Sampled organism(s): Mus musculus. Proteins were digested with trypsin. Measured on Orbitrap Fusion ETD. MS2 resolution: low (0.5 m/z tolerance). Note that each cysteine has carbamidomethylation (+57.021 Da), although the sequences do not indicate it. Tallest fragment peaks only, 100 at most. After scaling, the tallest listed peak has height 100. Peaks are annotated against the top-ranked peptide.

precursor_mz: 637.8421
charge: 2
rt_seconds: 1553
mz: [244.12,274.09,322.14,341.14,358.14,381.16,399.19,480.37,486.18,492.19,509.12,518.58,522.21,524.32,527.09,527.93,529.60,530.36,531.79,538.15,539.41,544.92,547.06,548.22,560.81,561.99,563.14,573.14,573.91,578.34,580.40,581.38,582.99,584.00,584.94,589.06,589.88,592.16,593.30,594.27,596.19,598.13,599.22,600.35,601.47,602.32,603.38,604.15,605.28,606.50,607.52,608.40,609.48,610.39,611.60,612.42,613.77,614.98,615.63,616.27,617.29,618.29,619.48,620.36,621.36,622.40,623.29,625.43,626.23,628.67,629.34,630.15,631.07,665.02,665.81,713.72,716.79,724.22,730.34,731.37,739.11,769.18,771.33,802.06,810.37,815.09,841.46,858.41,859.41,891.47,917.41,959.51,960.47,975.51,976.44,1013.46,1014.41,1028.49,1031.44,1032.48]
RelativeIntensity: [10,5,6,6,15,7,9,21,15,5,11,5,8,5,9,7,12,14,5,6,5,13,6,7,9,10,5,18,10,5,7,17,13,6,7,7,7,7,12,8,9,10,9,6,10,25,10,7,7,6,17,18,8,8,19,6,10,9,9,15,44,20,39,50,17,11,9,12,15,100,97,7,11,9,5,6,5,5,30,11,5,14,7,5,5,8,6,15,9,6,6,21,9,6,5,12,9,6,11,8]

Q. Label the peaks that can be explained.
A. 244.12 y2+; 358.14 y3+; 486.18 y4+; 617.29 y5+; 730.34 y6+; 858.41 y7+; 959.51 y8+; 480.37 y8++; 917.41 b8+; 1031.44 b9+; 341.14 y3-NH3+; 841.46 y7-NH3+; 399.19 b4-H2O+; 527.09 b5-H2O+; 771.33 b7-H2O+; 1013.46 b9-H2O+; 628.67 parent-H2O++; 618.29 y5+ 13C; 731.37 y6+ 13C; 859.41 y7+ 13C; 960.47 y8+ 13C; 1032.48 b9+ 13C

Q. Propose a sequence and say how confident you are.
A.
  ESVTQIMKNPK | 99%

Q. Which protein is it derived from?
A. Sphingosine-1-phosphate lyase 1 (Sgpl1, Q8R0X7), residues 506 to 516.

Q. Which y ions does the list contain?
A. y2, y3, y4, y5, y6, y7 and y8.

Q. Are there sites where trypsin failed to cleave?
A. 1, located after K8.